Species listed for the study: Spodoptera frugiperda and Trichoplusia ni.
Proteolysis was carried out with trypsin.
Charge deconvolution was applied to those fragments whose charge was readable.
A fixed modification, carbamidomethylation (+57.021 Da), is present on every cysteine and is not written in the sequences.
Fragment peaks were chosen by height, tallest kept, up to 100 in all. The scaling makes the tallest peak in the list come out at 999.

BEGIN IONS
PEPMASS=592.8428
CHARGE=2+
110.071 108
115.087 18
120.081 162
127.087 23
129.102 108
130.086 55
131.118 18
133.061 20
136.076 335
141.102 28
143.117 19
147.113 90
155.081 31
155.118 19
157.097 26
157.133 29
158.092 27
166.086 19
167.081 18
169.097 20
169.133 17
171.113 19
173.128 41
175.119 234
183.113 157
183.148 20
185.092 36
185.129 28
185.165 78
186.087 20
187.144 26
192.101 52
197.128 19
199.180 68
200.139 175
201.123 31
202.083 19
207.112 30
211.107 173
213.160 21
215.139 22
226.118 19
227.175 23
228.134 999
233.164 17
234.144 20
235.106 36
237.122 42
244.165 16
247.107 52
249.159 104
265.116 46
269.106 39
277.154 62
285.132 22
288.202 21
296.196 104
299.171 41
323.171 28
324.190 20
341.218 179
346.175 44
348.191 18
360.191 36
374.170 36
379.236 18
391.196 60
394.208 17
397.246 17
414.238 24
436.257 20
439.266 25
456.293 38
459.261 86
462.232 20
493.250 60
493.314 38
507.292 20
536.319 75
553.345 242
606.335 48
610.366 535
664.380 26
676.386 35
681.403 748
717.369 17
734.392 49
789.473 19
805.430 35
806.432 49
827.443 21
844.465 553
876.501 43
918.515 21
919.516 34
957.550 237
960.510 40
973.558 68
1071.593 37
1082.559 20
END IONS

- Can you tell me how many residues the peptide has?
  It contains 11 residues.

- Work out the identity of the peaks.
  - b2, 228.134
- y7, 681.403
- y8, 844.465
- y6, 610.366
- imm. Y, 136.076
- y5, 553.345
- y9, 957.550
- y1, 175.119
- b3, 341.218
- a2, 200.139
- b2-NH3, 211.107
- internal-LY-CO, 249.159
- y5-NH3, 536.319
- internal-LY, 277.154
- internal-NLY, 391.196
- y4, 456.293
- y10, 1071.593
- internal-YA, 235.106
- internal-GP, 155.081
- internal-YA-CO, 207.112
- internal-AL-CO, 157.133
- internal-PA-CO, 141.102
- internal-AGPP, 323.171
- internal-AL, 185.129
- y1-NH3, 158.092
- y7-NH3, 664.380
- y4-NH3, 439.266
- internal-GP-CO, 127.087
- y8-NH3, 827.443
- y2, 288.202
- b3-NH3, 324.190
- internal-NLYA, 462.232
- internal-PA, 169.097
- internal-AGP, 226.118
- internal-LYA, 348.191
- internal-PPAL, 379.236

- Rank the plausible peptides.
  LNLYAGPPALR 99%

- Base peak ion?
  m/z 228.134 is due to b2, that is, the first 2 residues (LN), charge 1+.

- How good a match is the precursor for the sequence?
  The error is -0.2 ppm relative to the theoretical m/z of 592.8429.

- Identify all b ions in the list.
  b2 and b3.

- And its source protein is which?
  Transmembrane protein 177 (LOC118264910, A0A9R0EGV1, Spodoptera frugiperda), residues 197 to 207 (shared; other genes: 1).